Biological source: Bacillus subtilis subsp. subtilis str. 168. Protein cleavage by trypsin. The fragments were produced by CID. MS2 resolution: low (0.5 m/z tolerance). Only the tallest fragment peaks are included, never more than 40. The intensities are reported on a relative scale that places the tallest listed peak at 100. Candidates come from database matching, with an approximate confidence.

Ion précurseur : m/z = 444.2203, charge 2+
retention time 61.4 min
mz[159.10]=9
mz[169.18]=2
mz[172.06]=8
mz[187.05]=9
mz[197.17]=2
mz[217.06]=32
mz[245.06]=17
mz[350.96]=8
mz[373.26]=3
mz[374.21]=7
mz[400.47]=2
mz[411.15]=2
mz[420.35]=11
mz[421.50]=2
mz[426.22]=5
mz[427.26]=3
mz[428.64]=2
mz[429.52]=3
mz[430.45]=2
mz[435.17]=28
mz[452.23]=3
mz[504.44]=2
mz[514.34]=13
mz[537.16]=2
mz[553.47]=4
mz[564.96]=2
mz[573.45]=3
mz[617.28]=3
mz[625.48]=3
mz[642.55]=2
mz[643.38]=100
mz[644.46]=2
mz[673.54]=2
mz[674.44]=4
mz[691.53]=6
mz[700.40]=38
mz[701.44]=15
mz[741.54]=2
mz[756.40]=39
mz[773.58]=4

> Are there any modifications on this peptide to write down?
No.

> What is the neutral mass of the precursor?
Applying (m/z − 1.00728) × 2 yields 886.426 Da.

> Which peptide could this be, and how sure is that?
MLEYGFK
Est. probability: 0.98

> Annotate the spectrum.
m/z 514.34: y4
m/z 643.38: y5 +E
m/z 756.40: y6 +L
m/z 245.06: b2 +ML
m/z 374.21: b3 +E
m/z 741.54: b6 +YGF
m/z 217.06: a2
m/z 435.17: prec-H2O^2
m/z 644.46: y5 iso1

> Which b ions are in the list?
b2, b3 and b6.

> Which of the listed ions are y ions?
y4, y5 and y6.

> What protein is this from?
Nicotinate phosphoribosyltransferase (pncB, O32090), residues 1 to 7.